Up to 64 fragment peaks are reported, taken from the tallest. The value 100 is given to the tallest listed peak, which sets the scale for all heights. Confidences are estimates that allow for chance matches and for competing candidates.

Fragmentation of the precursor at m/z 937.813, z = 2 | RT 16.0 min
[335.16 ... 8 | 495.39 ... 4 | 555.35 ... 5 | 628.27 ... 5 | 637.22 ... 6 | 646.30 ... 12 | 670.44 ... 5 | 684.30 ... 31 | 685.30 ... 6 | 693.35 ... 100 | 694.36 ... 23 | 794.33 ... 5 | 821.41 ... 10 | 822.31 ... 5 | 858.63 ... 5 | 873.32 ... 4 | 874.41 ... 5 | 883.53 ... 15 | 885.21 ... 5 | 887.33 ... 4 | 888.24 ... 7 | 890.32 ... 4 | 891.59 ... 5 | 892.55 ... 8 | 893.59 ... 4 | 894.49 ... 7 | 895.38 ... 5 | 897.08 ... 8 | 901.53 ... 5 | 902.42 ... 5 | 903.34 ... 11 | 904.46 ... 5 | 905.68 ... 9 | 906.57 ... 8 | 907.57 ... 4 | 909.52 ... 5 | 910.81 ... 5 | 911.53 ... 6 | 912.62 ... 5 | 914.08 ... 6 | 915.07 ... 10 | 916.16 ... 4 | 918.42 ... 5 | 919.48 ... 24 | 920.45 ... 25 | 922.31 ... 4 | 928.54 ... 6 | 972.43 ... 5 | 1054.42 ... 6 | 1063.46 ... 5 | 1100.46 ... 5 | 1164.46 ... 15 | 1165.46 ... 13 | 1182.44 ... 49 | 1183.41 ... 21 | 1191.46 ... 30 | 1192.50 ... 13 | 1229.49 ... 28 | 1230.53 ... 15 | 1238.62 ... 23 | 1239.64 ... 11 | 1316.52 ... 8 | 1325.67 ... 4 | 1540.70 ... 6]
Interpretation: THC[+57.0215]C[+57.0215]SPC[+57.0215]C[+47.9847]QPTC[+57.0215]C[+57.0215]R
Certainty: high, 90%
PTMs: carbamidomethylation on C3, carbamidomethylation on C4, carbamidomethylation on C7, trioxidation on C8, carbamidomethylation on C12 and carbamidomethylation on C13; Theoretical neutral mass: 1873.6093 Da; Observed mass: 1873.611 Da; Order not fixed by the main ion series: H2-C4, P6-C7, P10-T11, C13-R14
Explained peaks: 335.16 (y(2)+), 495.39 (y(3)+), 693.35 (y(5)+), 821.41 (y(6)+), 972.43 (y(7)+), 1229.49 (y(9)+), 1316.52 (y(10)+), 887.33 (y(13)++), 646.30 (b(5)+), 903.34 (b(7)+), 1054.42 (b(8)+), 1182.44 (b(9)+), 628.27 (b(5)-H2O+), 1164.46 (b(9)-H2O+), 694.36 (y(5)+ isotope), 822.31 (y(6)+ isotope), 904.46 (b(7)+ isotope), 1165.46 (b(9)-H2O+ isotope), 1183.41 (b(9)+ isotope), 1230.53 (y(9)+ isotope)

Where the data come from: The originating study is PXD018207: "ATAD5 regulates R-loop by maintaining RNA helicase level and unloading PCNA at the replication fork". Origin (species): Homo sapiens. Sample conditions: strain: HEK293T; material: nuclear extract; extract: Strep-Tactin pull-down. Peptides were produced with trypsin as the protease. Precursors were fragmented using CID; instrument: Orbitrap Fusion Lumos. Low-resolution MS/MS; allow 0.5 m/z on fragment masses.